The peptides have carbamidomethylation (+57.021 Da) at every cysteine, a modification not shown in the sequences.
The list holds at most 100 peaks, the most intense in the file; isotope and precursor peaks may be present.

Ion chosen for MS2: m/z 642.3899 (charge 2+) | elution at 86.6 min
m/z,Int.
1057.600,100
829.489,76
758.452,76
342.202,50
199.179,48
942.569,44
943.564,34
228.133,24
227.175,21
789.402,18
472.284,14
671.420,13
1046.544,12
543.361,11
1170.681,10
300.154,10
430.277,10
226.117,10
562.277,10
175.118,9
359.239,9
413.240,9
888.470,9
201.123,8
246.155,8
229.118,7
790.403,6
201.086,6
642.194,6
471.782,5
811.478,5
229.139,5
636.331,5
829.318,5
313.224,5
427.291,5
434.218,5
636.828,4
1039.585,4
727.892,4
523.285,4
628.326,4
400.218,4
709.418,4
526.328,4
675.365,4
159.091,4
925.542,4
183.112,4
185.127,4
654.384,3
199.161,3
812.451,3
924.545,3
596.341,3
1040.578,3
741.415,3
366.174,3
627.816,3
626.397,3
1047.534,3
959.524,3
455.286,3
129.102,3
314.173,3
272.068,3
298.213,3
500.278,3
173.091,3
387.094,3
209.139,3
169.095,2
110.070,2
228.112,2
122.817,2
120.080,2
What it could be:
  LLDLASQLAIAR [near certain]
Modified residues: none
Precursor mass error: +3.4 ppm
Intensity explained: 68%
Bonds covered: 11 of 11
Source protein: Formation of crista junctions protein 1 (TGME49_213670, S8F910)
Protein positions: 435-446
Neutral mass: 1282.765 Da
Marked peaks: 1057.600 -> y10, 829.489 -> y8, 758.452 -> y7, 342.202 -> b3, 199.179 -> a2, 942.569 -> y9, 227.175 -> b2, 671.420 -> y6, 543.361 -> y5, 1170.681 -> y11, 300.154 -> internal-DLA, 430.277 -> y4, 175.118 -> y1, 359.239 -> y3, 413.240 -> internal-LDLA, 201.123 -> internal-LD-CO, 246.155 -> y2, 229.118 -> internal-LD, 811.478 -> y8-H2O, 427.291 -> a4, 1039.585 -> y10-H2O, 400.218 -> internal-LASQ, 526.328 -> b5, 925.542 -> b9, 185.127 -> internal-LA, 654.384 -> y6-NH3, 812.451 -> y8-NH3, 741.415 -> b7, 455.286 -> b4, 298.213 -> internal-LAI
Looks chimeric with: EALLGGLPQSAVNLQCVR, charge 3, m/z 642.35; its peaks: 201.086 -> b2, 314.173 -> b3, 434.218 -> y3, 562.277 -> y4, 789.402 -> y6, 888.470 -> y7, 1046.544 -> y9

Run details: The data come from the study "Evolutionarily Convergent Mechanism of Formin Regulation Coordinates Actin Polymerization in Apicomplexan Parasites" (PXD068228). Material from Toxoplasma gondii ME49 was analysed. The protease used was trypsin. What were the spectra measured on? Orbitrap Eclipse.